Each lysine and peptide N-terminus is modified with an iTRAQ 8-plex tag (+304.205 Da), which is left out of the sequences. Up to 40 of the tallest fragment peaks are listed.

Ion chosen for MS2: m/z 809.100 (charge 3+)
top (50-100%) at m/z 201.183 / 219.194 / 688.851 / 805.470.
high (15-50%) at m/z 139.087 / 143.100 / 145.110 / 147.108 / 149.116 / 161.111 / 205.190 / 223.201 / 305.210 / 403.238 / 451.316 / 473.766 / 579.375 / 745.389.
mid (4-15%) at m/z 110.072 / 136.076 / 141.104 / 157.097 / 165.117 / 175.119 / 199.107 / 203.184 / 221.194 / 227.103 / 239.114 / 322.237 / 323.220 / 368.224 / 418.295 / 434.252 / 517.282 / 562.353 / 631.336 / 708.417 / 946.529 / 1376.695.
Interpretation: RLEAGDSIDDLMPEQK (prob. 98%)
Chemical formula: C89[13C]14H173N27[15N]2O35S | Bond coverage: 9 of 15 | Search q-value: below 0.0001 | Taxon: Acanthochromis polyacanthus
Ions assigned:
451.316	y1 +K
579.375	y2 +Q
708.417	y3 +E
805.470	y4 +P
403.238	y4^2
946.529	b6
473.766	b6^2
517.282	b7^2 +S
631.336	b9^2 +ID
1376.695	b10 +D
688.851	b10^2
745.389	b11^2 +L
562.353	y2-NH3
199.107	int PE-CO
227.103	int PE
305.210	whole tag

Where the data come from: The sample is from Acanthochromis polyacanthus. Sample conditions: material: whole brain; time: juvenile, 5 weeks old; extract: protein, tryptic peptides, SCX fractionated; mixed channels: control and elevated CO2 (short-term, long-term, inter-generational) for sensitive and tolerant parental phenotypes. Digestion was done with trypsin. Instrument | Q Exactive HF.